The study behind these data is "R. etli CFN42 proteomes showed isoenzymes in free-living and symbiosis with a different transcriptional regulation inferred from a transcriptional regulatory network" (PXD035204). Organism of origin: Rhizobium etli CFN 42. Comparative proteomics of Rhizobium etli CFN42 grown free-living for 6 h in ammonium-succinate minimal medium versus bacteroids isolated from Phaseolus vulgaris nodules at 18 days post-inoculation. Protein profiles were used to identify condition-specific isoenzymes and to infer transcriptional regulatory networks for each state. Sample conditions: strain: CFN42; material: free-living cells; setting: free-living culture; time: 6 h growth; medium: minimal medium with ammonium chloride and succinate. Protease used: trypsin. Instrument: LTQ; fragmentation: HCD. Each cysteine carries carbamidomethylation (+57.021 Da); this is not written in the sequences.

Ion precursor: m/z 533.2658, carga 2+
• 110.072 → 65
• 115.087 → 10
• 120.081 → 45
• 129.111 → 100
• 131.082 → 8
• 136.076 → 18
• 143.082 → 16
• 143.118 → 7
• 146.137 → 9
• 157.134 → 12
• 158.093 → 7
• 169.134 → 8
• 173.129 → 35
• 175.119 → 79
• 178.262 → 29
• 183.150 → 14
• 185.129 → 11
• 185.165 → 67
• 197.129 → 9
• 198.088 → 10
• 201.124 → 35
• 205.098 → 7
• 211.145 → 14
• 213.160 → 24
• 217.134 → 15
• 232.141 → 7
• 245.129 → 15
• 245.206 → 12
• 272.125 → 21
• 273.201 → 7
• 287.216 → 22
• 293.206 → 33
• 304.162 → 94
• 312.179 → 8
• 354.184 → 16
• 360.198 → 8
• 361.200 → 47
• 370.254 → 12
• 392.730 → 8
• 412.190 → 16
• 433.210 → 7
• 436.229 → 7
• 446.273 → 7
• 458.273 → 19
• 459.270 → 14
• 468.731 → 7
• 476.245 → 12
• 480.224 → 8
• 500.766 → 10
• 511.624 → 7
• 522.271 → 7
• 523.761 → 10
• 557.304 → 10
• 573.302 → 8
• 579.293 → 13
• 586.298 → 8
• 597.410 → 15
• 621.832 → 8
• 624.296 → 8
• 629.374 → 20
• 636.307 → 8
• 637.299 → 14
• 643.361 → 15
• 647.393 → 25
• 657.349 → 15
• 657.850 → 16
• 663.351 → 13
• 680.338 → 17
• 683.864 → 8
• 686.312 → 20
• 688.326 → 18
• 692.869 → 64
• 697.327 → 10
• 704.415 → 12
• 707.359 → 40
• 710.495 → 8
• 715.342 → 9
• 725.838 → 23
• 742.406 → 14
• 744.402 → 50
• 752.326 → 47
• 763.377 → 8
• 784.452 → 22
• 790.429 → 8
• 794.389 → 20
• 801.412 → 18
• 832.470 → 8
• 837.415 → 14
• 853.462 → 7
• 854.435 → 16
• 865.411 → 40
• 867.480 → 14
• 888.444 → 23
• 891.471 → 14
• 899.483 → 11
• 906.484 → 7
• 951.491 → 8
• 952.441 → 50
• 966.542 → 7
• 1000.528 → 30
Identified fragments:
- y1-NH3, 158.093
- a2, 173.129
- y1, 175.119
- b2, 201.124
- y7^2, 433.210
- y4-CH4SO, 458.273
- y4, 522.271
- y5-CH4SO, 573.302
- y5, 637.299
- y6-CH4SO, 688.326
- y6, 752.326
- y7-CH4SO, 801.412
- y7, 865.411
- y8-CH4SO, 888.444
- y8, 952.441
Likeliest peptide: ISIDDM[+15.9949]LSR (0.99)
Mods: oxidation on M6
Elemental formula: C43H76N12O17S
Monoisotopic mass: 1064.5172 Da
Share of listed intensity explained: 21%
Cleavages seen: 6 of 8
Protein match: phosphoenolpyruvate--protein phosphotransferase (ptsP, Q2K3T0)
Neutral mass: 1064.517 Da